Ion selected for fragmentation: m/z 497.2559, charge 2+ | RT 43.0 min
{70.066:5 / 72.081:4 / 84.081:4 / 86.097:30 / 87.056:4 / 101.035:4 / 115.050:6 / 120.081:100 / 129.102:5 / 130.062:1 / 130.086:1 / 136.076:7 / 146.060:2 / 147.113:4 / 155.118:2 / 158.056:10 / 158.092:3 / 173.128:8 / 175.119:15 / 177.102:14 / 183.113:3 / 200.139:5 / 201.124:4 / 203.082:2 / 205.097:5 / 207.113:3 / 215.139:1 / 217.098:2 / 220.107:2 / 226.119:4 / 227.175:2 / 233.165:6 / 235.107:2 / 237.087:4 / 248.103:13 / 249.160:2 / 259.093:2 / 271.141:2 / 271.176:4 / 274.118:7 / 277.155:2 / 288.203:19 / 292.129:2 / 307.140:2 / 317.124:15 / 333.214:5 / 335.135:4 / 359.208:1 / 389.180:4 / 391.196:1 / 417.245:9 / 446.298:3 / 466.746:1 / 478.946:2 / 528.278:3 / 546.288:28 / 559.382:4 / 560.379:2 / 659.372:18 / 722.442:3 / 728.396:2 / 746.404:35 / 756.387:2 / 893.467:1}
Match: (+43.01)-GFSLEELR
Reliability: favoured
Peak identities:
{70.066:5 "none" / 72.081:4 "none" / 84.081:4 "none" / 86.097:30 "L/I immonium" / 87.056:4 "none" / 101.035:4 "b1" / 115.050:6 "none" / 120.081:100 "F immonium" / 129.102:5 "none" / 130.062:1 "none" / 130.086:1 "none" / 136.076:7 "none" / 146.060:2 "none" / 147.113:4 "none" / 155.118:2 "none" / 158.056:10 "none" / 158.092:3 "y1-NH3" / 173.128:8 "internal SL-CO" / 175.119:15 "y1" / 177.102:14 "none" / 183.113:3 "internal SL-H2O" / 200.139:5 "none" / 201.124:4 "internal SL" / 203.082:2 "none" / 205.097:5 "none" / 207.113:3 "internal FS-CO" / 215.139:1 "none" / 217.098:2 "internal FS-H2O" / 220.107:2 "a2" / 226.119:4 "none" / 227.175:2 "none" / 233.165:6 "none" / 235.107:2 "internal FS" / 237.087:4 "none" / 248.103:13 "b2" / 249.160:2 "none" / 259.093:2 "internal EE" / 271.141:2 "none" / 271.176:4 "y2-NH3" / 274.118:7 "none" / 277.155:2 "none" / 288.203:19 "y2" / 292.129:2 "none" / 307.140:2 "a3" / 317.124:15 "b3-H2O" / 333.214:5 "none" / 335.135:4 "b3" / 359.208:1 "none" / 389.180:4 "none" / 391.196:1 "none" / 417.245:9 "y3" / 446.298:3 "none" / 466.746:1 "none" / 478.946:2 "none" / 528.278:3 "y4-H2O" / 546.288:28 "y4" / 559.382:4 "none" / 560.379:2 "none" / 659.372:18 "y5" / 722.442:3 "none" / 728.396:2 "y6-H2O" / 746.404:35 "y6" / 756.387:2 "none" / 893.467:1 "y7"}

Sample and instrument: The biological source of the sample is Mus musculus. The study asks how the GPCR Gpr54, activated by kisspeptin-10 (Kp-10), controls Src kinase activity in osteoclasts. Gpr54 was immunoprecipitated from RAW264.7 macrophage lysates with or without 20 minutes of Kp-10 treatment, and co-precipitated proteins, especially phosphatases, were identified by label-free mass spectrometry. Experimental condition: strain: RAW264.7; material: macrophage cell line whole-cell lysate; time: 20 minutes; extract: anti-Gpr54 immunoprecipitation, on-bead tryptic digest. Protease for the digest: trypsin. Spectra were acquired by HCD fragmentation; the instrument was Q Exactive.